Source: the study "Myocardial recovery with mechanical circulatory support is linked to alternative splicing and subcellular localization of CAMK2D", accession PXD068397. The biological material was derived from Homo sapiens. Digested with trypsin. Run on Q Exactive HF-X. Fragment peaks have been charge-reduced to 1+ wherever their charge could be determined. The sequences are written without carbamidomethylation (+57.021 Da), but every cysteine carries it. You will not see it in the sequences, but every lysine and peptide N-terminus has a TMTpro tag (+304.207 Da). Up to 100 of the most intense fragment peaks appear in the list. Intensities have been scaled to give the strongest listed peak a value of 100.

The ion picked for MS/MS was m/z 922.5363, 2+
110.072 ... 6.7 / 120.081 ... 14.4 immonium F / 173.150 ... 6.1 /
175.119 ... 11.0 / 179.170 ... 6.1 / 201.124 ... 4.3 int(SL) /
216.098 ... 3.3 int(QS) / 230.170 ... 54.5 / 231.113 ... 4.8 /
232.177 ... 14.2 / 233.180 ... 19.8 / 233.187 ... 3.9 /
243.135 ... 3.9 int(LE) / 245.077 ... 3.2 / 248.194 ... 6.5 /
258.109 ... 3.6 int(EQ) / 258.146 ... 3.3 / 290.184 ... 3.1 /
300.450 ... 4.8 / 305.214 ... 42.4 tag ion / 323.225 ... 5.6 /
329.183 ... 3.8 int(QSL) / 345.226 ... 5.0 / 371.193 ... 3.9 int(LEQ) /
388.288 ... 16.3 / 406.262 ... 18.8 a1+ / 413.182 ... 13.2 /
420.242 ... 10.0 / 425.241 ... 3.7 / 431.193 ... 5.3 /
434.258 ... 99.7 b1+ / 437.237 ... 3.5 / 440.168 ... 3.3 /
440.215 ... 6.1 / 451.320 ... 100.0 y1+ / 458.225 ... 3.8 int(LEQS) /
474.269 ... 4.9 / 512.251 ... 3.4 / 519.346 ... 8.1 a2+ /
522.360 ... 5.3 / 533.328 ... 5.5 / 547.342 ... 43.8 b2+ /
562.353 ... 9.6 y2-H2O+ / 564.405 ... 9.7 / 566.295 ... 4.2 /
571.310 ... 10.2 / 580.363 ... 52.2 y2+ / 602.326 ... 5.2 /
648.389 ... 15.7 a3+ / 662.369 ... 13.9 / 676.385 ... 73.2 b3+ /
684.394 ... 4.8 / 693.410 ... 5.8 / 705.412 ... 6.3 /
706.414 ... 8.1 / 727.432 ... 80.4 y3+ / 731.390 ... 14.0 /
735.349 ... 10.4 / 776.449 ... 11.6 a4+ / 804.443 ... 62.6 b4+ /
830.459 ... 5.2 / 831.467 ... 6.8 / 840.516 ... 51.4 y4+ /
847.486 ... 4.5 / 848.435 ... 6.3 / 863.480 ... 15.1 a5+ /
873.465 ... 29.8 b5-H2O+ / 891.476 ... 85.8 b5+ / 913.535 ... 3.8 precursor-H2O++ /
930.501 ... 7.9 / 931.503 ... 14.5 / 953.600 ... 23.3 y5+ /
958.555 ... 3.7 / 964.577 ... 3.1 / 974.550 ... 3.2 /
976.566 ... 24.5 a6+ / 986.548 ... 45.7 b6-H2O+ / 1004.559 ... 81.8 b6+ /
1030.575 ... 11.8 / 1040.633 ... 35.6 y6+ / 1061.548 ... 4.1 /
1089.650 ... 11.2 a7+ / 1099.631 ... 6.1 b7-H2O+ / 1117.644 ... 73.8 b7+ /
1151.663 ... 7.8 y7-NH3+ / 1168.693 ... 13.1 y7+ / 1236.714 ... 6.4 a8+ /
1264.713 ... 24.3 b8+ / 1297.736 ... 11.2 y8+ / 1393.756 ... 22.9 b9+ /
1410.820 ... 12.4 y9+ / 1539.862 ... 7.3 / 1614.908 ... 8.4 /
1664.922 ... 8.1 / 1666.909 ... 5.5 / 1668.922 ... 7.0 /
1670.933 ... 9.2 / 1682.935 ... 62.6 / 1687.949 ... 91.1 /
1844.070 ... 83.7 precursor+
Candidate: ELEQSLLFEK (prob. 99%)
Modifications: only the fixed ones; Molecular formula: C72[13C]14H140N14[15N]4O25; Mass error: -0.4 ppm; Share of listed intensity explained: 69%; Backbone bonds with an ion: 9 of 9; Taxon: Homo sapiens; Precursor neutral mass: 1843.058 Da; Residues whose order the peaks leave open: none